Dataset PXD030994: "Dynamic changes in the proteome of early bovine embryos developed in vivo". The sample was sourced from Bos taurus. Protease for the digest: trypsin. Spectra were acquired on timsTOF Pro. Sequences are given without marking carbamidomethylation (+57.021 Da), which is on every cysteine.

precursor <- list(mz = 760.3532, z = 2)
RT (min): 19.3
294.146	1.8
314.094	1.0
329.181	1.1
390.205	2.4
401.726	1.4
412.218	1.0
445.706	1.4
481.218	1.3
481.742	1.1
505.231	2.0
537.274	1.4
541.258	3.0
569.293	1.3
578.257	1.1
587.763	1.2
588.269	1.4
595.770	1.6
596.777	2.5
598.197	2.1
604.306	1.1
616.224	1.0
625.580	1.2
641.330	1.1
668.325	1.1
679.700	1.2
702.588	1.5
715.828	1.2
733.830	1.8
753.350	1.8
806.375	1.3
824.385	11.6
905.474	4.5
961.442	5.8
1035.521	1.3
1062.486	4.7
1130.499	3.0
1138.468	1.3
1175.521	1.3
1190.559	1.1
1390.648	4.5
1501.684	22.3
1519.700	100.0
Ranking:
  ESIQTHGYVDASGR, 99%
PTMs: none; Elemental formula: C63H98N20O24; Theoretical neutral mass: 1518.7063 Da; Backbone bonds with an ion: 9 of 13; Organism: Bos taurus; Observed mass: 1518.692 Da
Fragment annotation: y4 at 390.205; y5 at 505.231; y6 at 604.306; y8 at 824.385; y9 at 961.442; y9++ at 481.218; y10 at 1062.486; y11 at 1190.559; y11++ at 595.770; y13 at 1390.648; b7 at 753.350; b10 at 1130.499; y8-H2O at 806.375; b5-H2O at 541.258; parent at 1519.700; int. SIQ at 329.181